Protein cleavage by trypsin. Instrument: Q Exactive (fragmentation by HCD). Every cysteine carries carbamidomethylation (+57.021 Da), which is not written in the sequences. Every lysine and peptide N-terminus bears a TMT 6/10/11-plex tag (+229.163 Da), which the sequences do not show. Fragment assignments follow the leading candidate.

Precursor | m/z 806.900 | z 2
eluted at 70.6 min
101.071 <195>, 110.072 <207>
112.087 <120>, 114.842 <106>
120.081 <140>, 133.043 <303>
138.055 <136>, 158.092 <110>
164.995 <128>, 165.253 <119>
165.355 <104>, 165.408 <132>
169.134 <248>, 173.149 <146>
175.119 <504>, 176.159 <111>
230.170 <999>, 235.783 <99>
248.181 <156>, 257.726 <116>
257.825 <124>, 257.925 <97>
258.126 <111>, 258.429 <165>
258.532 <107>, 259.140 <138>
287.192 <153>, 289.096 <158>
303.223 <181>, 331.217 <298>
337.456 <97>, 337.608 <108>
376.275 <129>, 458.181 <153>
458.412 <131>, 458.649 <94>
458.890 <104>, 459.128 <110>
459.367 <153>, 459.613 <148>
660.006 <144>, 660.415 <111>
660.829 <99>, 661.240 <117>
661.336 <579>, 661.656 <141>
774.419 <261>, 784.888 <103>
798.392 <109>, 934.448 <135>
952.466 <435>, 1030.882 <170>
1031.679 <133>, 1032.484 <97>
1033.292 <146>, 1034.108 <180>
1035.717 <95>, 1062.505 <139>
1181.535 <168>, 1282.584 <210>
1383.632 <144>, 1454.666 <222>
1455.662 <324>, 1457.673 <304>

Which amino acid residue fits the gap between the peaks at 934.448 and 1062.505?
The gap amounts to 128.057; the matching residue is glutamine (Q) at residue mass 128.059.

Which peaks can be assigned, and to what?
175.119 -> y1, 952.466 -> y7, 1181.535 -> y10, 1282.584 -> y11, 331.217 -> b1, 661.336 -> b5, 774.419 -> b6, 934.448 -> b7, 1062.505 -> b8, 158.092 -> y1-NH3, 259.140 -> y2-NH3, 303.223 -> a1, 798.392 -> p-NH3++, 101.071 -> imm(Q), 112.087 -> imm(R-NH3), 120.081 -> imm(F), 133.043 -> imm(C(cam)), 230.170 -> tag ion

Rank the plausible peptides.
TTGGDICQQFTR
Estimated confidence: 0.99
Also possible: -

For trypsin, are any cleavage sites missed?
None.

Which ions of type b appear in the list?
b1, b5, b6, b7 and b8.